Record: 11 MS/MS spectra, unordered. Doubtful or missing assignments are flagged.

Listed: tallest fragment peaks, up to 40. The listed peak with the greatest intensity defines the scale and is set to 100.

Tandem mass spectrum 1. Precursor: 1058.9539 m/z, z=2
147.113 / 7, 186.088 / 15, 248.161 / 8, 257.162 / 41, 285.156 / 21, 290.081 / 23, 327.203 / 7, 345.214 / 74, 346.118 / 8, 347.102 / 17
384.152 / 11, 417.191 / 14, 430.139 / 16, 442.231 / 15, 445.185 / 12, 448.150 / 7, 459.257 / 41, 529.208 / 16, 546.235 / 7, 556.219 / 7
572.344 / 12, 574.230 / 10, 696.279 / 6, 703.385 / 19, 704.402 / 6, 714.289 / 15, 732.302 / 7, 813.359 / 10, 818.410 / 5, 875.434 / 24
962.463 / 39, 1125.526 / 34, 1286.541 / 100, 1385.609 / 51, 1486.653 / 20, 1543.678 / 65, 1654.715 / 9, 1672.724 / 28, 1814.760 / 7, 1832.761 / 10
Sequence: no reliable match
Measured neutral mass: 2115.893 Da

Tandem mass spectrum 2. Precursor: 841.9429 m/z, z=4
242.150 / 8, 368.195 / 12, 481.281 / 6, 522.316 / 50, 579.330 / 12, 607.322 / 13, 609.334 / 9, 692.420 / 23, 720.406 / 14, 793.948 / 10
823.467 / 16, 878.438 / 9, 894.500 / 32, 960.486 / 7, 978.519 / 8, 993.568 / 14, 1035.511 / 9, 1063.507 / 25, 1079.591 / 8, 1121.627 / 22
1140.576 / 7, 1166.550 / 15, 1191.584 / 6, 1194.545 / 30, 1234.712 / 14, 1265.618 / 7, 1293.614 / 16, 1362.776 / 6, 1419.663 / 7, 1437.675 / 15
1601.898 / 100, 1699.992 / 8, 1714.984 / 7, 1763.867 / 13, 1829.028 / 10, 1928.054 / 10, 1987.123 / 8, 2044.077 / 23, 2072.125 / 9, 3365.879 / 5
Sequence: LQVEHPT[Formyl]TEMVSGVNLPAAQLQVAMGIPLHR
Confidence: outside chance, 30%
Also possible: LQVEHPTT[Formyl]EMVSGVNLPAAQLQVAMGIPLHR [outside chance, 30%]; LQVEHPTTEMVS[Formyl]GVNLPAAQLQVAMGIPLHR [outside chance, 25%]
From protein: Biotin carboxylase (SMACR_09567, A0A8S8ZG96) | Organism: Sordaria macrospora | Measured neutral mass: 3363.742 Da
Peak labels for the leading candidate: [(242.150, "b2"), (368.195, "int(PAAQ)"), (481.281, "int(PAAQL)"), (522.316, "y4"), (579.330, "a5"), (607.322, "b5"), (609.334, "int(PAAQLQ)"), (692.420, "y6"), (823.467, "y7"), (894.500, "y8"), (993.568, "y9"), (1035.511, "a9"), (1063.507, "b9"), (1121.627, "y10"), (1166.550, "a10"), (1194.545, "b10"), (1234.712, "y11"), (1265.618, "a11"), (1293.614, "b11"), (1362.776, "y12"), (1419.663, "b13-H2O"), (1437.675, "b13"), (1601.898, "y15"), (1714.984, "y16"), (1763.867, "b16"), (1829.028, "y17")]

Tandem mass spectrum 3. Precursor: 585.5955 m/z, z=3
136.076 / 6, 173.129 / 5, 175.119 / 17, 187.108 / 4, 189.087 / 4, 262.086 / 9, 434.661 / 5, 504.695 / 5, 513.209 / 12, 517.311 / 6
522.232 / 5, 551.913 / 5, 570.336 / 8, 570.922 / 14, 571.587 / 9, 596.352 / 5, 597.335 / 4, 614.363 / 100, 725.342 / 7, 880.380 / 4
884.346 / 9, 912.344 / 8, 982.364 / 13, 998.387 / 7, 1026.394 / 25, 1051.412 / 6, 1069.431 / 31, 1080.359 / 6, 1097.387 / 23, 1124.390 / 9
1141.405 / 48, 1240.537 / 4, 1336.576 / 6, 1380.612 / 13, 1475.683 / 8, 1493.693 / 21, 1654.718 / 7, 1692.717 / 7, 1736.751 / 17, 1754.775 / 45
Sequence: TC[Carbamidomethyl]LLEQENDPTQLR, carrying a calcium ion in place of two protons (+37.947 Da) at an undetermined site
Confidence: probable, 90%
From protein: Biotin carboxylase (SMACR_09567, A0A8S8ZG96) | Organism: Sordaria macrospora | Measured neutral mass: 1753.765 Da
Peak labels: [(175.119, "y1"), (262.086, "b2"), (517.311, "y4"), (551.913, "y13+++"), (596.352, "y5-H2O"), (597.335, "y5-NH3"), (614.363, "y5"), (884.346, "a7"), (912.344, "b7"), (1026.394, "b8"), (1124.390, "b9-NH3"), (1380.612, "y11"), (1475.683, "y12-H2O"), (1493.693, "y12"), (1754.775, "precursor")]

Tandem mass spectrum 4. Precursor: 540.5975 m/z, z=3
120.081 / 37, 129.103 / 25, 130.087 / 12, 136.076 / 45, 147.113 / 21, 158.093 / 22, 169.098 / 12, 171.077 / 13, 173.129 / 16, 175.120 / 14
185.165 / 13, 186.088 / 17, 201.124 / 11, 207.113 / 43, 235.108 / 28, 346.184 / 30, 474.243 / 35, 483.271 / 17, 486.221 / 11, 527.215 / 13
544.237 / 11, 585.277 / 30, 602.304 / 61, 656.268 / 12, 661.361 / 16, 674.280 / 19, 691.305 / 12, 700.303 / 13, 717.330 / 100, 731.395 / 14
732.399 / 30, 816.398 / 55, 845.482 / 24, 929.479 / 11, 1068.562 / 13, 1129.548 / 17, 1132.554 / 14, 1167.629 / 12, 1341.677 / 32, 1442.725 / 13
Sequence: unknown
Measured neutral mass: 1618.771 Da

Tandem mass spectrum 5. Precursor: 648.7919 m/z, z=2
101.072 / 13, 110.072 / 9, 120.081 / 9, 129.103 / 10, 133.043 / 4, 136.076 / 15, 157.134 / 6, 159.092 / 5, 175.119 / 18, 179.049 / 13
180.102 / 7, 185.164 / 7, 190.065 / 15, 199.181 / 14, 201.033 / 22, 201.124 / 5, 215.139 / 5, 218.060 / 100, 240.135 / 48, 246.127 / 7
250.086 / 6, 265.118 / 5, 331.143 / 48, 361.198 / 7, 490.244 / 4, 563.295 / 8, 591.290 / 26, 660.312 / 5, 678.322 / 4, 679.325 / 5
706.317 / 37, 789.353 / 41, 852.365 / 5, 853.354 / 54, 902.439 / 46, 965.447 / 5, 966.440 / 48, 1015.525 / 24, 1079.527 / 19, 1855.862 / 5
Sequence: GC[Carbamidomethyl]LLM[Oxidation]DTT[Formyl]WR
Confidence: probable, 85%
Also possible: GC[Carbamidomethyl]LLM[Oxidation]DT[Formyl]TWR [outside chance, 5%]
Calculated mass: 1295.5638 Da | Error: +4.2 ppm | From protein: Pyruvate carboxylase (SMACR_05967, A0A8S8ZUM7) | Organism: Sordaria macrospora | Measured neutral mass: 1295.569 Da
Peak labels for the leading candidate: [(133.043, "immonium C(cam)"), (159.092, "immonium W"), (175.119, "y1"), (190.065, "a2"), (218.060, "b2"), (331.143, "b3"), (361.198, "y2"), (490.244, "y3"), (591.290, "y4"), (706.317, "y5"), (789.353, "y6-CH4SO"), (853.354, "y6"), (902.439, "y7-CH4SO"), (966.440, "y7"), (1015.525, "y8-CH4SO"), (1079.527, "y8")]

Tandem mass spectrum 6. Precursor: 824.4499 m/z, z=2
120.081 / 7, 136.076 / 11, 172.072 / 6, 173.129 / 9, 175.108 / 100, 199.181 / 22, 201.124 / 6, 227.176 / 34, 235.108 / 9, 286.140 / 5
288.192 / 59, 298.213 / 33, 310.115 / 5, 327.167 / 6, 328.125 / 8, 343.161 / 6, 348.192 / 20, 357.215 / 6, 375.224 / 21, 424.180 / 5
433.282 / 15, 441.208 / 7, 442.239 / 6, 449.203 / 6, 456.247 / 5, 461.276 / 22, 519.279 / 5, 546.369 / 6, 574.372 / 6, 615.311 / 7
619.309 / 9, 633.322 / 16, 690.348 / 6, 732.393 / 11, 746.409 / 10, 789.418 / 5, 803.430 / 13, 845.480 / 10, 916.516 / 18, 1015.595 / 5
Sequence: none found
Measured neutral mass: 1646.885 Da

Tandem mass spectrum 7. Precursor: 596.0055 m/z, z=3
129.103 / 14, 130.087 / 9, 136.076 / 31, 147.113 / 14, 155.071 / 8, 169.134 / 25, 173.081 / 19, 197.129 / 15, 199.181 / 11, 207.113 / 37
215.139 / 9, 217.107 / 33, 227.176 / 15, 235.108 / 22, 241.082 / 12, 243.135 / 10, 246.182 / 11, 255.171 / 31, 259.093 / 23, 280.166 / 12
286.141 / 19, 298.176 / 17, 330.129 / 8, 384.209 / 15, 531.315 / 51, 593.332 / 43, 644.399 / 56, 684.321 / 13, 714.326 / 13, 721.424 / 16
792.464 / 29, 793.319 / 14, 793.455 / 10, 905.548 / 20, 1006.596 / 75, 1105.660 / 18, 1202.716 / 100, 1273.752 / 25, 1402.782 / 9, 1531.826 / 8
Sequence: [Formyl]-IIEEAPVTIAKPTTFK
Confidence: probable, 85%
Calculated mass: 1784.9924 Da | Error: +1.3 ppm | From protein: Biotin carboxylase (SMACR_09567, A0A8S8ZG96) | Organism: Sordaria macrospora | Measured neutral mass: 1784.995 Da
Peak labels: [(129.103, "y1-H2O"), (130.087, "y1-NH3"), (147.113, "y1"), (169.134, "int(PV-CO)"), (197.129, "int(PV)"), (215.139, "int(TI)"), (227.176, "a2"), (241.082, "int(EE-H2O)"), (243.135, "int(IE)"), (255.171, "b2"), (259.093, "int(EE)"), (280.166, "int(PVT-H2O)"), (298.176, "int(PVT)"), (330.129, "int(EEA)"), (384.209, "b3"), (593.332, "y5"), (721.424, "y6"), (792.464, "y7"), (905.548, "y8"), (1006.596, "y9"), (1105.660, "y10"), (1202.716, "y11"), (1273.752, "y12"), (1402.782, "y13"), (1531.826, "y14")]

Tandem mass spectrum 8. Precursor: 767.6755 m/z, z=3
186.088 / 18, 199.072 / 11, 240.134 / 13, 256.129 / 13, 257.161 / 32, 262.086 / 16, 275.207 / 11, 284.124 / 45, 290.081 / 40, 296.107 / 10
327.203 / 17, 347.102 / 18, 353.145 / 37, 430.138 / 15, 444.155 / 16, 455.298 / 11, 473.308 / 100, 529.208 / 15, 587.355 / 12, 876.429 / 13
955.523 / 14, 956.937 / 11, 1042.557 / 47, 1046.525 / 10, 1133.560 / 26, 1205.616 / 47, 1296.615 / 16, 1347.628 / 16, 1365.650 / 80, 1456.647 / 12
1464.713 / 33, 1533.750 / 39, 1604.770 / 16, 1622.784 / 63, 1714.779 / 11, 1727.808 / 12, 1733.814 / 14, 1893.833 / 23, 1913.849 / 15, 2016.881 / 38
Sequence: AGGVC[Carbamidomethyl]EGTVC[Carbamidomethyl]YSGD[Carbamidomethyl]MLNPTKK
Confidence: outside chance, 20%
Also possible: AGGVC[Carbamidomethyl]EGTVC[Carbamidomethyl]YSGDM[Carbamidomethyl]LNPTKK [outside chance, 15%]
Measured neutral mass: 2300.005 Da
Peak labels for the leading candidate: [(186.088, "b3"), (275.207, "y2"), (327.203, "int(PTK)"), (347.102, "int(C[Carbamidomethyl]EG)"), (455.298, "y4-H2O"), (473.308, "y4"), (587.355, "y5"), (1727.808, "y15"), (2016.881, "y17")]

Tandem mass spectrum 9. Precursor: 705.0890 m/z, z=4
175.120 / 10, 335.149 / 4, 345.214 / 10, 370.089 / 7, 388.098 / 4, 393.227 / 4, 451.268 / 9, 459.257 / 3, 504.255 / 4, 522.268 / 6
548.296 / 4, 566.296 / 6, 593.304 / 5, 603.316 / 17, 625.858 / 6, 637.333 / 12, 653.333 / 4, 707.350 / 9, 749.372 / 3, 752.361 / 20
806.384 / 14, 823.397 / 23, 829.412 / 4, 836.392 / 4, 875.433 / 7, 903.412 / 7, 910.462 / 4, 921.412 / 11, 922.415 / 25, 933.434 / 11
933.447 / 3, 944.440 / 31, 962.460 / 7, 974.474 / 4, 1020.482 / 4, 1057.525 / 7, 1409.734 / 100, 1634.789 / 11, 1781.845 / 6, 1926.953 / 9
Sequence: [Carbamidomethyl]-IAVEHGAQM[Oxidation]IHPGYGFLSENAEFAR
Confidence: outside chance, 25%
Also possible: IAVEHGAQM[Oxidation]IH[Carbamidomethyl]PGYGFLSENAEFAR [outside chance, 5%]; IAVEH[Carbamidomethyl]GAQM[Oxidation]IHPGYGFLSENAEFAR [outside chance, 5%]
Measured neutral mass: 2816.327 Da
Peak labels for the leading candidate: [(175.120, "y1"), (393.227, "y3"), (504.255, "y4-H2O"), (522.268, "y4"), (593.304, "y5"), (707.350, "y6"), (836.392, "y7"), (1634.789, "b15"), (1781.845, "b16")]

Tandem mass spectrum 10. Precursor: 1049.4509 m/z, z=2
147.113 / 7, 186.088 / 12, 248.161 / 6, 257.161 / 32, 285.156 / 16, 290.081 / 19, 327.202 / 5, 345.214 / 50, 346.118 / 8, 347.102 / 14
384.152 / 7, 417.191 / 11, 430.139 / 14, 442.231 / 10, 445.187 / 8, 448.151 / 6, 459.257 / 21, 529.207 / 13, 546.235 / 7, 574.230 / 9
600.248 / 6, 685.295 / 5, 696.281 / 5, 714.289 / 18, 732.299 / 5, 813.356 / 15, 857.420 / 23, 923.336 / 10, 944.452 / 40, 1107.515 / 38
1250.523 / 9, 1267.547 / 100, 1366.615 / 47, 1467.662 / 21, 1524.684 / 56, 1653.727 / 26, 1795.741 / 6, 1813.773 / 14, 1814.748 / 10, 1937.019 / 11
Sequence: AGGVC[Carbamidomethyl]EGTVC[Carbamidomethyl]YSGD[Dehydrated]MLNPTK
Confidence: probable, 85%
Calculated mass: 2096.8965 Da | Error: -4.4 ppm | From protein: Pyruvate carboxylase (SMACR_05967, A0A8S8ZUM7) | Organism: Sordaria macrospora | Measured neutral mass: 2096.887 Da
Peak labels: [(147.113, "y1"), (186.088, "b3"), (248.161, "y2"), (257.161, "a4"), (285.156, "b4"), (290.081, "int(C[Carbamidomethyl]E)"), (327.202, "y3-H2O"), (345.214, "y3"), (347.102, "int(C[Carbamidomethyl]EG)"), (417.191, "a5"), (442.231, "y4-NH3"), (445.187, "b5"), (448.151, "int(C[Carbamidomethyl]EGT)"), (459.257, "y4"), (546.235, "a6"), (574.230, "b6"), (714.289, "b8-H2O"), (732.299, "b8"), (813.356, "b9-H2O"), (857.420, "y8"), (944.452, "y9"), (1107.515, "y10"), (1250.523, "y11-NH3"), (1267.547, "y11"), (1366.615, "y12"), (1467.662, "y13"), (1524.684, "y14"), (1653.727, "y15"), (1795.741, "y16-H2O"), (1813.773, "y16")]

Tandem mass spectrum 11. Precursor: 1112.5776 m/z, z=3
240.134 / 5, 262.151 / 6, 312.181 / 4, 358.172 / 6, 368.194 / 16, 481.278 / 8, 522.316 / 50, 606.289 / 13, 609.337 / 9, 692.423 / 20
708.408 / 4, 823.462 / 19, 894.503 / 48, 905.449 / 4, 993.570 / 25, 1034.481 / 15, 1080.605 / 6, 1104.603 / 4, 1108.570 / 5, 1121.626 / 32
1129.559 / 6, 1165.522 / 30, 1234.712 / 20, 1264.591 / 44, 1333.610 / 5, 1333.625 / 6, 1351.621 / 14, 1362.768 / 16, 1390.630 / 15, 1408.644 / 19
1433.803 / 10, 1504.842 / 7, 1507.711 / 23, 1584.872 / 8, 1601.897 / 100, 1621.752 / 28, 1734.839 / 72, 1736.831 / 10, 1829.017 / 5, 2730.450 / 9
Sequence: LQ[Ammonia-loss]VEH[Oxidation]PTTEMVSGVNLPAAQLQVAMGIPLHR
Confidence: favoured, 75%
Measured neutral mass: 3334.711 Da
Peak labels: [(240.134, "int(PAA)"), (312.181, "y2"), (358.172, "int(SGVN)"), (368.194, "int(PAAQ)"), (481.278, "int(PAAQL)"), (522.316, "y4"), (606.289, "b5"), (609.337, "int(PAAQLQ)"), (692.423, "y6"), (823.462, "y7"), (894.503, "y8"), (993.570, "y9"), (1034.481, "b9"), (1104.603, "y10-NH3"), (1121.626, "y10"), (1165.522, "b10"), (1234.712, "y11"), (1264.591, "b11"), (1333.610, "b12-H2O"), (1351.621, "b12"), (1362.768, "y12"), (1390.630, "b13-H2O"), (1408.644, "b13"), (1433.803, "y13"), (1504.842, "y14"), (1507.711, "b14"), (1584.872, "y15-NH3"), (1601.897, "y15"), (1621.752, "b15"), (1734.839, "b16"), (1829.017, "y17"), (2730.450, "y26")]

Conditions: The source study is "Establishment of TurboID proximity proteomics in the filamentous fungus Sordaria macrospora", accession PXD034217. The biological material was derived from Sordaria macrospora. Mycelium ground in liquid nitrogen, lysed, SDS-denatured; biotinylated proteins enriched on Strep-Tactin Sepharose, short SDS-PAGE, in-gel trypsin digest, C18 StageTips; nanoLC C18 50 cm, Q Exactive HF, HCD, label-free quantification (MaxQuant). Proteins were cut into peptides with trypsin. These spectra were measured on Q Exactive HF. Where isotope peaks gave a fragment's charge, it was converted to its singly charged m/z.